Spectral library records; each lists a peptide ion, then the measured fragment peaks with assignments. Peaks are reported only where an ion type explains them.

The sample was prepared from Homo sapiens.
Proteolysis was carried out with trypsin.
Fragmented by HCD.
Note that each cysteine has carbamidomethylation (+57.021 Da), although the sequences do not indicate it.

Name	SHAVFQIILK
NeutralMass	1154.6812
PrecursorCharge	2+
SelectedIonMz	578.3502
# Ion m/z|Relative|Ion
225.10|9999|b(2)
931.60|5795|y(8)
296.14|4323|b(3)
860.56|2561|y(7)
783.42|2539|b(7)
761.49|2116|y(6)
670.33|2076|b(6)
260.20|1855|y(2)
197.10|1560|a(2)
147.11|1533|y(1)
534.83|1423|y(9)++
395.20|1348|b(4)
129.10|1196|y(1)-H2O
896.50|1131|b(8)
373.28|1123|y(3)
130.09|782|y(1)-NH3
276.13|752|internal-FQ
278.13|667|b(3)-H2O
389.22|663|internal-FQI
446.24|659|internal-AVFQ
207.09|638|b(2)-H2O
110.07|590|imm. H
488.29|554|internal-VFQI
542.28|543|b(5)
335.67|508|b(6)++
375.20|488|internal-VFQ
392.21|455|b(7)++
486.37|454|y(4)
367.21|447|a(4)
502.31|434|internal-FQII
$$$$
Confidence in the match: 99%